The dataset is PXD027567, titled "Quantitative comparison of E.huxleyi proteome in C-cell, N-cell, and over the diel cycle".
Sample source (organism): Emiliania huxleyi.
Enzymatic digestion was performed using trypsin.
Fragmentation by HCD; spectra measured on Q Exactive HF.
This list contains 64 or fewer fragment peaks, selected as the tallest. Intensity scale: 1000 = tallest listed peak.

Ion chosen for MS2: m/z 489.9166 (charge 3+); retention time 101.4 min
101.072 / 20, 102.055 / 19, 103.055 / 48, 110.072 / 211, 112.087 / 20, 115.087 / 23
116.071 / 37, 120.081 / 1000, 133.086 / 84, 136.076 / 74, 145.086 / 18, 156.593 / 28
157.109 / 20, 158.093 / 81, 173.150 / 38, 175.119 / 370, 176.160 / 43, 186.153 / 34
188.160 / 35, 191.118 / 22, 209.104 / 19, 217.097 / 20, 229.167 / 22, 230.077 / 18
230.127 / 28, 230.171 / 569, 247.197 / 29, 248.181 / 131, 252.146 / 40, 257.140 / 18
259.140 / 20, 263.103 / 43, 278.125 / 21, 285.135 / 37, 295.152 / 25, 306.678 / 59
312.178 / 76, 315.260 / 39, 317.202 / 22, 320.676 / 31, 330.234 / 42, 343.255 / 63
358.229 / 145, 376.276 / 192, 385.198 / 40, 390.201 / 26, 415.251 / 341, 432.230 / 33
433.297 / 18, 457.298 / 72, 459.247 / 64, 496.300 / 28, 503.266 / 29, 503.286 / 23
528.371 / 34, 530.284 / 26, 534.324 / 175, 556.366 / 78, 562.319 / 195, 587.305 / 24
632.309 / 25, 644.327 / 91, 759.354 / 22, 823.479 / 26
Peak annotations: {"y(1) +R": 175.119, "y(2) +H": 312.178, "y(2)^2": 156.593, "y(3) +F": 459.247, "y(3)^2": 230.127, "y(4) +A": 530.284, "y(5) +G": 587.305, "y(6) +G": 644.327, "y(7) +D": 759.354, "b(1) +[+229.1629]-Q": 358.229, "b(2) +G": 415.251, "b(3) +F": 562.319, "y(1)-H2O": 157.109, "y(1)-NH3": 158.093, "y(2)-NH3": 295.152, "a(1)": 330.234, "a(3)": 534.324, "internal DGG": 230.077, "internal FH-CO": 257.140, "internal FD": 263.103, "internal FH": 285.135, "imm(Q)": 101.072, "imm(H)": 110.072, "imm(R-NH3)": 112.087, "imm(F)": 120.081, "intact tag": 230.171}
Proposed peptides:
* [+229.1629]-QGFFDGGAFHR, probability 99%
Formula: C65[13C]4H95N18[15N]O17
Calculated mass: 1466.7258 Da
Precursor error: +1.5 ppm
Share of listed intensity explained: 70%
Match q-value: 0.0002
Protein match: Peptidyl-prolyl cis-trans isomerase (EMIHUDRAFT_363813, R1FDT9)
Location: 66-76
Protein's organism: Emiliania huxleyi
Order not fixed by the main ion series: none